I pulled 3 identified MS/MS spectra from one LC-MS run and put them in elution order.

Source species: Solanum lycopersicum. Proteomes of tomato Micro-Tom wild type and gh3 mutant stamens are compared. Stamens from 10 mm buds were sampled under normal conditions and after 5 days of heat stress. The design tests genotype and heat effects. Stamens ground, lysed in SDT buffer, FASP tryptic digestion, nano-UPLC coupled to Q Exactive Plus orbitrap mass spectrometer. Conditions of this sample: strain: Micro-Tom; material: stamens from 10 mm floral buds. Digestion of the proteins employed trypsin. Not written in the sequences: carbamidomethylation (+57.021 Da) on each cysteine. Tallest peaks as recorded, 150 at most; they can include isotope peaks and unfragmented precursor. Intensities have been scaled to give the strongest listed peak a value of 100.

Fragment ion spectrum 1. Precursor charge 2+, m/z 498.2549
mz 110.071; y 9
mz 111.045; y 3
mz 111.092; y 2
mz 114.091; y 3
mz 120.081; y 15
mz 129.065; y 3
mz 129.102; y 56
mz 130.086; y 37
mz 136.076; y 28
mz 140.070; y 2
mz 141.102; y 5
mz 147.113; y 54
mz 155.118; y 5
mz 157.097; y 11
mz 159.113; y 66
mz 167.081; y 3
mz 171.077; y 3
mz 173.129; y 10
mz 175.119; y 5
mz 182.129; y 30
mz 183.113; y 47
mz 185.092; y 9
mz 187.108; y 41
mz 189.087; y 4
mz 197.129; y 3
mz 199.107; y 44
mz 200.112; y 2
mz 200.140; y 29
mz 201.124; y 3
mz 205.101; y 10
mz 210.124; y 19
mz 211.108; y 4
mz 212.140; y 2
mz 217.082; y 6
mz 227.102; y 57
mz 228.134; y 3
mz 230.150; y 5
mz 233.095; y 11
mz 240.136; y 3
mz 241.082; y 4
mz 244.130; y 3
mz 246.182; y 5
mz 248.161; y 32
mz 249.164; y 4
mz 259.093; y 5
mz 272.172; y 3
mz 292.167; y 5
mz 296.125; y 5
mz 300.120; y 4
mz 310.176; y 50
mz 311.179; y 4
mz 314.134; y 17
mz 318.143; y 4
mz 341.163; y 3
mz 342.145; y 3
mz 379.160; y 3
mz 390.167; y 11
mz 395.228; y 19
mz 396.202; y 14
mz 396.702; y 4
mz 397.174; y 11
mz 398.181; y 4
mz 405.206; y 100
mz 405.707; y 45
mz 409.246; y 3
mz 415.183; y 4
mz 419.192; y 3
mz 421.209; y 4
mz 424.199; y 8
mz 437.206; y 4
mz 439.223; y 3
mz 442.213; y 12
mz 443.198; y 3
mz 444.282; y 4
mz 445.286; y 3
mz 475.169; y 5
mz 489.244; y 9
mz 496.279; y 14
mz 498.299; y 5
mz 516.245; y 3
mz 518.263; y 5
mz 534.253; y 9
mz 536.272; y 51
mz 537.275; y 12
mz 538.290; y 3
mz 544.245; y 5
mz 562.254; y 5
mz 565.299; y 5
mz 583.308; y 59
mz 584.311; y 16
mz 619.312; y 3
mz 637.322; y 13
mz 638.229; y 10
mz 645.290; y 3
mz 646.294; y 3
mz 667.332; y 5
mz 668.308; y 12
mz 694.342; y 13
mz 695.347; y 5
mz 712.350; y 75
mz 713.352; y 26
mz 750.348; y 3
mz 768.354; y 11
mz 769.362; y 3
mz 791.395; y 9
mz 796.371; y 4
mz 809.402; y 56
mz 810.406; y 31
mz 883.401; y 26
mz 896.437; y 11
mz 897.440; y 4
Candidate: VSPESTFTK (99%)
Monoisotopic mass: 994.4971 Da
Mass error: -1.9 ppm
Intensity explained: 62%
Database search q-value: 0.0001
From protein: Acyl carrier protein (LOC543929, Q672Q9)
Stretches of unproven order: none
Marked peaks: [(147.113, "y1+ +K"), (248.161, "y2+ +T"), (395.228, "y3+ +F"), (496.279, "y4+ +T"), (583.308, "y5+ +S"), (712.350, "y6+ +E"), (809.402, "y7+ +P"), (405.206, "y7++"), (896.437, "y8+ +S"), (187.108, "b2+ +VS"), (129.102, "y1-H2O+"), (130.086, "y1-NH3+"), (230.150, "y2-H2O+"), (565.299, "y5-H2O+"), (694.342, "y6-H2O+"), (791.395, "y7-H2O+"), (396.202, "y7-H2O++"), (159.113, "a2+"), (157.097, "internal SP-CO"), (167.081, "internal SP-H2O"), (171.077, "internal ST-H2O"), (185.092, "internal SP"), (189.087, "internal ST"), (199.107, "internal PE-CO"), (217.082, "internal ES"), (227.102, "internal PE"), (296.125, "internal SPE-H2O"), (314.134, "internal SPE"), (415.183, "internal PEST"), (437.206, "internal STFT"), (562.254, "internal PESTF"), (120.081, "F immonium"), (200.112, "internal PE-CO M+1"), (249.164, "y2+ M+1"), (396.702, "y7-H2O++ M+1"), (405.707, "y7++ M+1"), (584.311, "y5+ M+1"), (695.347, "y6-H2O+ M+1"), (713.352, "y6+ M+1"), (810.406, "y7+ M+1"), (897.440, "y8+ M+1")]
Another precursor seems to contribute: ISEEEYVK (2+), giving b2+ 201.124, y2+ 246.182, y3+ 409.246, y4+ 538.290, y5+ 667.332, y6+ 796.371, y7+ 883.401

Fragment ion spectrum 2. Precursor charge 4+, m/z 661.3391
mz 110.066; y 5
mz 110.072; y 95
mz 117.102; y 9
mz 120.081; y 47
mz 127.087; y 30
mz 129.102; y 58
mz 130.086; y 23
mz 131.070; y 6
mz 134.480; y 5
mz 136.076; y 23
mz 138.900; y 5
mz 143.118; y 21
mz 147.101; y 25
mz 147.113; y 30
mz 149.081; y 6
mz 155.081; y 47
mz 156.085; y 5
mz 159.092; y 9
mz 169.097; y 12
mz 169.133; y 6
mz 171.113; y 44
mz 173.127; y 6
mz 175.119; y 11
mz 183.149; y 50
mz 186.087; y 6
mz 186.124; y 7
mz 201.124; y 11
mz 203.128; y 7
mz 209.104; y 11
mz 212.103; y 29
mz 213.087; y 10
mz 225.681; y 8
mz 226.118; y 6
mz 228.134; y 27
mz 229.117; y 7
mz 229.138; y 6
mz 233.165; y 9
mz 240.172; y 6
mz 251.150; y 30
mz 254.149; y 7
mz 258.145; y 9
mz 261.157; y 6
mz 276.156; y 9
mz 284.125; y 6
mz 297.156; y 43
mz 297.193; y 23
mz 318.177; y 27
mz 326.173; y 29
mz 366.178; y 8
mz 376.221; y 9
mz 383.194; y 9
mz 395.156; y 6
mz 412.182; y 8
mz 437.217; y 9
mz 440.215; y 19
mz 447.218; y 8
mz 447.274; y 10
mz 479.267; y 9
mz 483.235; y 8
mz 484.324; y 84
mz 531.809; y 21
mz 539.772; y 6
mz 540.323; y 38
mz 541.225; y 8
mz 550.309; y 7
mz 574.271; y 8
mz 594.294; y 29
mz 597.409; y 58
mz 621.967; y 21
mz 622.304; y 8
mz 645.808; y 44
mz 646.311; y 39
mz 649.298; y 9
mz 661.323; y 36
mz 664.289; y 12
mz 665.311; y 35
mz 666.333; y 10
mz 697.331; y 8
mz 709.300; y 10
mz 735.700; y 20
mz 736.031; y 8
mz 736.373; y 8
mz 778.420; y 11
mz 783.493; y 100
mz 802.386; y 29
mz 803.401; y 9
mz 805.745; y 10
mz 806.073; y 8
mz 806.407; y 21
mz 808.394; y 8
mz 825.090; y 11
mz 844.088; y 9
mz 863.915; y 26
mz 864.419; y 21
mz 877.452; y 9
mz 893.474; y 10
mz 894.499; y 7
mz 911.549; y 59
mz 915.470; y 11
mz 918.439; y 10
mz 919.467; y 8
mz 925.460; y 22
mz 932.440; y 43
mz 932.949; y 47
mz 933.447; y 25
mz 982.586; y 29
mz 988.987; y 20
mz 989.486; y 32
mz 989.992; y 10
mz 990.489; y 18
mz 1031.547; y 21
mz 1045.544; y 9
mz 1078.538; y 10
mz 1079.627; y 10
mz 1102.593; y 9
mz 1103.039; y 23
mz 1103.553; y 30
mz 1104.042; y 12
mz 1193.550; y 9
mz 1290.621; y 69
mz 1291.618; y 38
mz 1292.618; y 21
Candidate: LGGPIDILHLDAHPDIYHAFEGNK (98%)
Monoisotopic mass: 2641.3289 Da
Mass error: -0.6 ppm
Intensity explained: 49%
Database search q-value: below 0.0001
Stretches of unproven order: L1-G2, P4-I5, L10-H13, H18-A19
Marked peaks: [(147.113, "y1+ +K"), (261.157, "y2+ +N"), (318.177, "y3+ +G"), (447.218, "y4+ +E"), (594.294, "y5+ +F"), (802.386, "y7+ +HA"), (483.235, "y8++ +Y"), (1078.538, "y9+ +I"), (539.772, "y9++"), (1193.550, "y10+ +D"), (1290.621, "y11+ +P"), (645.808, "y11++"), (863.915, "y15++"), (932.440, "y16++ +H"), (621.967, "y16+++"), (988.987, "y17++ +L"), (1045.544, "y18++ +I"), (1103.039, "y19++ +D"), (735.700, "y19+++"), (805.745, "y21+++ +PI"), (171.113, "b2+ +LG"), (228.134, "b3+ +G"), (129.102, "y1-H2O+"), (130.086, "y1-NH3+"), (143.118, "a2+"), (212.103, "internal GGP"), (326.173, "internal PID"), (366.178, "internal HLD"), (383.194, "internal GPID"), (437.217, "internal HLDA"), (697.331, "internal PDIYHA"), (110.072, "H immonium"), (120.081, "F immonium"), (136.076, "Y immonium"), (229.138, "b3+ M+1"), (622.304, "y16+++ M+1"), (646.311, "y11++ M+1"), (736.031, "y19+++ M+1"), (806.073, "y21+++ M+1"), (806.407, "y21+++ M+2"), (864.419, "y15++ M+1"), (932.949, "y16++ M+1"), (933.447, "y16++ M+2"), (989.486, "y17++ M+1"), (989.992, "y17++ M+2"), (990.489, "y17++ M+3"), (1291.618, "y11+ M+1"), (1292.618, "y11+ M+2")]

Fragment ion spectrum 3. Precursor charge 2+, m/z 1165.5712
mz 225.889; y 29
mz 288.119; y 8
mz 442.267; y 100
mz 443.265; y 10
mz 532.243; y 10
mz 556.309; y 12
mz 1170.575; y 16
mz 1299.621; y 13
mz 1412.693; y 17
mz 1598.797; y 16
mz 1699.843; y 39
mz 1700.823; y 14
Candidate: LSEAMVTWIEAWDELNPPTK (90%)
Monoisotopic mass: 2329.1300 Da
Mass error: -0.9 ppm
Intensity explained: 81%
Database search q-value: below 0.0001
From protein: UDP-arabinopyranose mutase (LOC101260112, A0A3Q7FLM7)
Stretches of unproven order: L1-M5, A11-L15, P17-K20
Marked peaks: [(442.267, "y4+"), (556.309, "y5+ +N"), (1170.575, "y10+"), (1299.621, "y11+ +E"), (1412.693, "y12+ +I"), (1598.797, "y13+ +W"), (1699.843, "y14+ +T"), (532.243, "b5+"), (288.119, "internal SEA")]